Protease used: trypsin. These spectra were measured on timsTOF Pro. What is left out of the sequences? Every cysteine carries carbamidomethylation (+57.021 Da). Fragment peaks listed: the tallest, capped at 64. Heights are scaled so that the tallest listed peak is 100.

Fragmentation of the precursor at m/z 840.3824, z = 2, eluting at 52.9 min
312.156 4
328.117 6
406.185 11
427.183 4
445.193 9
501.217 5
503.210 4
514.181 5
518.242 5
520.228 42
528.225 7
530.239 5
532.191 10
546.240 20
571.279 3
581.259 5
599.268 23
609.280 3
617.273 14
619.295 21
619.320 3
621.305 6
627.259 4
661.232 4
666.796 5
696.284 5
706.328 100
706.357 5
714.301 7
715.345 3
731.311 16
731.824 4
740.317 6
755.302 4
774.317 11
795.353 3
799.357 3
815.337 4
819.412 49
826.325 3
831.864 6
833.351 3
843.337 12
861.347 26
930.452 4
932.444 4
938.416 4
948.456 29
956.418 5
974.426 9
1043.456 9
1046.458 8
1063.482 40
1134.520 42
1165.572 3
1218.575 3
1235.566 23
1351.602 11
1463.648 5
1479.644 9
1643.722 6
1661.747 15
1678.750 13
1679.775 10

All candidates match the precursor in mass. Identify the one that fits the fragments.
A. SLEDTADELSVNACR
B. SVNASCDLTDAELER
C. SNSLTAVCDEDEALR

Option A.

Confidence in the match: 99%
What each peak is:
m/z 312.16: b3-18
m/z 406.19: y3
m/z 427.18: b4-18
m/z 445.19: b4
m/z 518.24: a5
m/z 520.23: y4
m/z 528.23: b5-18
m/z 546.24: b5
m/z 599.27: b6-18
m/z 609.28: y11-18^2+
m/z 617.27: b6
m/z 619.30: y5
m/z 666.80: y12-18^2+
m/z 706.33: y6
m/z 731.31: y13-18^2+
m/z 740.32: y13^2+
m/z 819.41: y7
m/z 831.86: prec-17^2+
m/z 833.35: a8
m/z 843.34: b8-18
m/z 861.35: b8
m/z 930.45: y8-18
m/z 948.46: y8
m/z 956.42: b9-18
m/z 974.43: b9
m/z 1043.46: b10-18
m/z 1046.46: y9-17
m/z 1063.48: y9
m/z 1134.52: y10
m/z 1235.57: y11
m/z 1479.64: y13